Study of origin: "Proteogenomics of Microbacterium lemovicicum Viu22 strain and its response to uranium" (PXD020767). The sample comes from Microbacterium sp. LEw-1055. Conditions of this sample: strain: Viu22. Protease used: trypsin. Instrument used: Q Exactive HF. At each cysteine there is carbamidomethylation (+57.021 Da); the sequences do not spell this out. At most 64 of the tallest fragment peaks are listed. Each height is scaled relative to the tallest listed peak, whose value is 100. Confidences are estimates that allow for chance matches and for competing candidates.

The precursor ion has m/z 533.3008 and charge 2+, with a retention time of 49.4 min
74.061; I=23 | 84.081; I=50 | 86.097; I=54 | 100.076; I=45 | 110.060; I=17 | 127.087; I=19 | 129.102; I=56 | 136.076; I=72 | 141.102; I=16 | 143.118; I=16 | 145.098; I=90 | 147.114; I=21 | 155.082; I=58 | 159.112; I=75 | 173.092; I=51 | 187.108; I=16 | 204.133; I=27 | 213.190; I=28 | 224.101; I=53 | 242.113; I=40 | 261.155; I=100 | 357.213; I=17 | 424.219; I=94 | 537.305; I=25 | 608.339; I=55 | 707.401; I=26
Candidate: ATSVVAIYGGK (almost certain)
Modifications: none
Monoisotopic mass: 1064.5866 Da
Neutral mass: 1064.587 Da
Residues the ladder does not order: A1-T2, S3-V4
Labelled peaks:
  147.11 y1
  204.13 y2
  261.16 y3
  424.22 y4
  537.31 y5
  608.34 y6
  707.40 y7
  173.09 b2
  129.10 y1-H2O
  187.11 y2-NH3
  155.08 b2-H2O
  242.11 b3-H2O
  145.10 a2
  357.21 int. SVVA
  74.06 immonium T
  84.08 immonium K-NH3
  86.10 immonium L/I
  136.08 immonium Y